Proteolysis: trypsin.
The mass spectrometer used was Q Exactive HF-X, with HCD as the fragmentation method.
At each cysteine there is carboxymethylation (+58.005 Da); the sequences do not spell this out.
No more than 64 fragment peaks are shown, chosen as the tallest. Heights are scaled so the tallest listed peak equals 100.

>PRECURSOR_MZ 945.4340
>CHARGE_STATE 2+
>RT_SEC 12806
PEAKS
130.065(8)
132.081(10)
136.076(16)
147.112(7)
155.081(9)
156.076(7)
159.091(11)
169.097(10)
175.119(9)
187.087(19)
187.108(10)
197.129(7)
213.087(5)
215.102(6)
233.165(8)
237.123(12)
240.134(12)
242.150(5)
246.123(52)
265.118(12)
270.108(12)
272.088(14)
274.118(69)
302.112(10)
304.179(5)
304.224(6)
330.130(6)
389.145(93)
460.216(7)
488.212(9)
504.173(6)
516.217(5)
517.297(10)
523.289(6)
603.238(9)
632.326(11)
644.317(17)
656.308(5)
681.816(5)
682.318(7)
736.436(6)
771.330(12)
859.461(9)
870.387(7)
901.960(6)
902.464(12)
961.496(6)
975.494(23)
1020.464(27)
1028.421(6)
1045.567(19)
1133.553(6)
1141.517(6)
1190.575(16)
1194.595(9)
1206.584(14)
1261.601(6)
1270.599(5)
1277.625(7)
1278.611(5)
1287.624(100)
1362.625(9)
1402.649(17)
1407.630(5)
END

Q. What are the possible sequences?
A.
1) SWDVDPGICNLDEQLK	99%

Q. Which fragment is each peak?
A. 147.112: y1 +K, 517.297: y4 +EQL, 632.326: y5 +D, 1020.464: y8 +CNL, 1133.553: y9 +I, 1190.575: y10 +G, 1287.624: y11 +P, 644.317: y11++, 1402.649: y12 +D, 274.118: b2 +SW, 389.145: b3 +D, 488.212: b4 +V, 603.238: b5 +D, 1270.599: y11-NH3, 246.123: a2, 460.216: a4, 155.081: PG internal, 187.108: DV-CO internal, 213.087: DP internal, 215.102: DV internal, 242.150: QL internal, 270.108: DPG internal, 302.112: WD internal, 330.130: DVD internal, 504.173: CNLD internal, 656.308: PGICNL internal, 159.091: imm. W

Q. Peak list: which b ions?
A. b2, b3, b4 and b5.

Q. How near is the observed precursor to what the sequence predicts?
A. The calculated m/z comes out at 945.4329, for an error of +1.1 ppm.